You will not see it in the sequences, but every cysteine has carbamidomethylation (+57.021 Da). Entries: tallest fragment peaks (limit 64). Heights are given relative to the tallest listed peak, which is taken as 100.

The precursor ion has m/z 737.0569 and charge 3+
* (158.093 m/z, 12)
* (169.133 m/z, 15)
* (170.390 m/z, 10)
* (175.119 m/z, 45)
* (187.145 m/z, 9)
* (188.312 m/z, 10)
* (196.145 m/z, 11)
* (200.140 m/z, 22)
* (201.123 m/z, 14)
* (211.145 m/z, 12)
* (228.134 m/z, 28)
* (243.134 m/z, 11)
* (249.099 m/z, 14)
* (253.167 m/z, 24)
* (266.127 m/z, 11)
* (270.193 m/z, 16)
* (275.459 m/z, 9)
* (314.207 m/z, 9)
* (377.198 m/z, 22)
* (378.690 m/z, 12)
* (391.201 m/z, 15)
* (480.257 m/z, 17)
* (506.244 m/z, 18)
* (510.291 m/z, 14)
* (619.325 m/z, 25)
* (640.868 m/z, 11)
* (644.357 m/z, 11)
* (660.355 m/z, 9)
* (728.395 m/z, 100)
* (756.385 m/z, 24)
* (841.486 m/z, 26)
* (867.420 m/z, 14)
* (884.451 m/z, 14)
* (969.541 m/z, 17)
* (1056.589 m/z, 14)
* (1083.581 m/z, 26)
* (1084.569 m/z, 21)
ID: IRLETDIQNLEQHLEAMR (99%)
Elemental formula: C93H157N29O31S; Calculated mass: 2208.1321 Da; Matched intensity: 67%; Bond coverage: 11 of 17; From protein: Dynein regulatory complex protein 1 (DRC1, P0DL09); Stretches of unproven order: I1-R2, L3-D6, L10-E11, A16-M17
Fragment matches:
* (158.093 m/z, 12) (y1-NH3)
* (169.133 m/z, 15) (n/a)
* (170.390 m/z, 10) (n/a)
* (175.119 m/z, 45) (y1)
* (187.145 m/z, 9) (n/a)
* (188.312 m/z, 10) (n/a)
* (196.145 m/z, 11) (n/a)
* (200.140 m/z, 22) (int. NL-CO)
* (201.123 m/z, 14) (n/a)
* (211.145 m/z, 12) (n/a)
* (228.134 m/z, 28) (int. NL)
* (243.134 m/z, 11) (int. LE)
* (249.099 m/z, 14) (n/a)
* (253.167 m/z, 24) (b2-NH3)
* (266.127 m/z, 11) (int. QH)
* (270.193 m/z, 16) (b2)
* (275.459 m/z, 9) (n/a)
* (314.207 m/z, 9) (n/a)
* (377.198 m/z, 22) (y3)
* (378.690 m/z, 12) (y6^2)
* (391.201 m/z, 15) (n/a)
* (480.257 m/z, 17) (n/a)
* (506.244 m/z, 18) (y4)
* (510.291 m/z, 14) (n/a)
* (619.325 m/z, 25) (y5)
* (640.868 m/z, 11) (n/a)
* (644.357 m/z, 11) (n/a)
* (660.355 m/z, 9) (n/a)
* (728.395 m/z, 100) (b6)
* (756.385 m/z, 24) (y6)
* (841.486 m/z, 26) (b7)
* (867.420 m/z, 14) (y7-NH3)
* (884.451 m/z, 14) (y7)
* (969.541 m/z, 17) (b8)
* (1056.589 m/z, 14) (n/a)
* (1083.581 m/z, 26) (b9)
* (1084.569 m/z, 21) (n/a)

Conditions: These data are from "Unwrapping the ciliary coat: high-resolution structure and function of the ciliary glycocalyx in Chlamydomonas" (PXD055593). The biological material was derived from Chlamydomonas reinhardtii. Experimental condition: strain: M32; genotype: wild type; material: isolated cilia. The proteins were cleaved with trypsin. The peptide ions were fragmented by HCD; the mass spectrometer was Q Exactive HF.